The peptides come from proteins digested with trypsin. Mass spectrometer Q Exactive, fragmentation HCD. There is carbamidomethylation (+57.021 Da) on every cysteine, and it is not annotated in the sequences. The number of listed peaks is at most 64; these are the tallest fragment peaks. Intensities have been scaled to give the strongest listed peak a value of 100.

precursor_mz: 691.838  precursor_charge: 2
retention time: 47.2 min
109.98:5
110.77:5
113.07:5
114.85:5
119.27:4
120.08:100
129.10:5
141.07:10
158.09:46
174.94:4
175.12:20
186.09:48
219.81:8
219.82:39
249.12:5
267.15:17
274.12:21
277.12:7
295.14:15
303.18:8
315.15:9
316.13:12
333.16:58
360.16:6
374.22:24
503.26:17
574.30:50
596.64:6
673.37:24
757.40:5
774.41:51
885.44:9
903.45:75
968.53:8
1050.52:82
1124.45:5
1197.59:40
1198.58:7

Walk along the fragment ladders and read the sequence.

The neutral mass is 1381.661 Da for the 2+ precursor at m/z 691.838.

y series (read from the C-terminus; start 19.018, water plus a proton):
y1 175.12: +156.10 = R
y2 303.18: +128.06 = Q
y3 374.22: +71.04 = A
y4 503.26: +129.04 = E
y5 574.30: +71.04 = A
y6 673.37: +99.07 = V
y7 774.41: +101.04 = T
y8 903.45: +129.04 = E
y9 1050.52: +147.07 = F
y10 1197.59: +147.07 = F
The gap from the last y ion to the whole peptide (MH+) is 185.08, which corresponds to a gap, perhaps A + N, or G + Q

Reading the b ions from the N-terminus, with a proton (1.007) as the start:
b2 186.09: +185.08 = a gap, perhaps A + N, or G + Q
b3 333.16: +147.07 = F

Result: <185.08>FFETVAEAQR, incomplete where a mass is shown.

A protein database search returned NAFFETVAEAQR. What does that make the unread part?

NA accounts for the 185.08 gap (calc. 185.080).
Calculated mass 1381.663 Da; observed 1381.661 Da.

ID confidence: almost certain
Interpreted peaks: 175.12 y1; 303.18 y2; 374.22 y3; 503.26 y4; 574.30 y5; 673.37 y6; 774.41 y7; 903.45 y8; 1050.52 y9; 1197.59 y10; 186.09 b2; 333.16 b3; 885.44 y8-H2O; 315.15 b3-H2O; 316.13 b3-NH3; 158.09 a2; 249.12 int(FE-CO); 267.15 int(FF-CO); 277.12 int(FE); 295.14 int(FF); 120.08 imm(F)